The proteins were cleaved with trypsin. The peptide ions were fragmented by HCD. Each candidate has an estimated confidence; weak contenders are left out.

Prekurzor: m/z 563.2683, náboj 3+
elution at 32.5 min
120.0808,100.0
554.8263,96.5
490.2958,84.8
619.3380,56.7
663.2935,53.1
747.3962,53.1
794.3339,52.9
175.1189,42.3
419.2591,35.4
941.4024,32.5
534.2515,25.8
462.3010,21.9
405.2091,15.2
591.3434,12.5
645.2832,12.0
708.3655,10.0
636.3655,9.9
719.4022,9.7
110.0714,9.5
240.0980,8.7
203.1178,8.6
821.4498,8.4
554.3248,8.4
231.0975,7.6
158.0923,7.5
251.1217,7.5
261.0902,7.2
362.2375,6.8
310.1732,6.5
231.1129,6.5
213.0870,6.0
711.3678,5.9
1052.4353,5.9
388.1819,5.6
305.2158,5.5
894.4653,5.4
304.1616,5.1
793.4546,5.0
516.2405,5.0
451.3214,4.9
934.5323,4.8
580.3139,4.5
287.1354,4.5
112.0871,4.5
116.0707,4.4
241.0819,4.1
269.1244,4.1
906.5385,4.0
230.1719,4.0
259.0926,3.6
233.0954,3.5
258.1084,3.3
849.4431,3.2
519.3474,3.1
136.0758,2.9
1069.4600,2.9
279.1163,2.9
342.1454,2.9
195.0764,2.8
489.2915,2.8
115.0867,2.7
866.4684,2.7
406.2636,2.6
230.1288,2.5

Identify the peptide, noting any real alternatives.
[TMTpro]-GGAEQFMEETER
Assignment confidence: very high, 99%
Not ruled out: none close

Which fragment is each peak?
120.0808 [Imm-F]; 490.2958 [b3]; 619.3380 [b4]; 663.2935 [y5]; 747.3962 [b5]; 794.3339 [y6]; 175.1189 [y1]; 419.2591 [b2]; 941.4024 [y7]; 534.2515 [y4]; 462.3010 [a3]; 405.2091 [y3]; 591.3434 [a4]; 645.2832 [y5-18]; 719.4022 [a5]; 240.0980 [int EQ-18]; 231.0975 [int ET]; 158.0923 [y1-17]; 251.1217 [int FM-28]; 261.0902 [int ME]; 362.2375 [b1]; 213.0870 [int ET-18]; 1052.4353 [y8-17]; 388.1819 [y3-17]; 305.2158 [tag ion]; 894.4653 [b6]; 304.1616 [y2]; 516.2405 [y4-18]; 287.1354 [y2-17]; 112.0871 [Imm-R-17]; 241.0819 [int EE-18]; 259.0926 [int EE]; 233.0954 [int ME-28]; 258.1084 [int EQ]; 1069.4600 [y8]; 279.1163 [int FM]; 866.4684 [a6]